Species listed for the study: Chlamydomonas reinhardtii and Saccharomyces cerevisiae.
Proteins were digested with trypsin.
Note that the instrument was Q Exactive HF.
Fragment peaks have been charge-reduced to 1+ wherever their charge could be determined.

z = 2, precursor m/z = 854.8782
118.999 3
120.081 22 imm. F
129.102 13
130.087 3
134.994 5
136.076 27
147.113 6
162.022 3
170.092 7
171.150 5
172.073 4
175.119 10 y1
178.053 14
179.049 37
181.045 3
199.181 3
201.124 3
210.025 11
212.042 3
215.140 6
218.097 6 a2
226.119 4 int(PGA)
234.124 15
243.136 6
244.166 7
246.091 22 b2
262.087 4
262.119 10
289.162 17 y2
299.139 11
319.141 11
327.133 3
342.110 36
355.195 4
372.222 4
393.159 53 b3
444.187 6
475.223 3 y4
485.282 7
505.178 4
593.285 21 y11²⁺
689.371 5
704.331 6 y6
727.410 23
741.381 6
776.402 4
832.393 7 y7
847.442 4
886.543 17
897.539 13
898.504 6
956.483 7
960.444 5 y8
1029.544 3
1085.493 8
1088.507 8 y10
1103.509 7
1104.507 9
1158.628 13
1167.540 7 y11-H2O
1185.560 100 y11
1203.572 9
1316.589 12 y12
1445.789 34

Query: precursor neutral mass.
1707.742 Da, obtained as 2 × (m/z − 1.00728).

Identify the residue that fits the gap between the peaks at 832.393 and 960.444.
The difference is 128.051, which corresponds to glutamine (Q), residue mass 128.059.

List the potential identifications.
NMFMPGAQQTQADNR
Probability: 99%

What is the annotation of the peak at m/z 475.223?
The peak at m/z 475.223 comes from y4, that is, the last 4 residues (ADNR), charge 1+.

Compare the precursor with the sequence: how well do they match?
The error is -2.3 ppm relative to the theoretical m/z of 854.8801.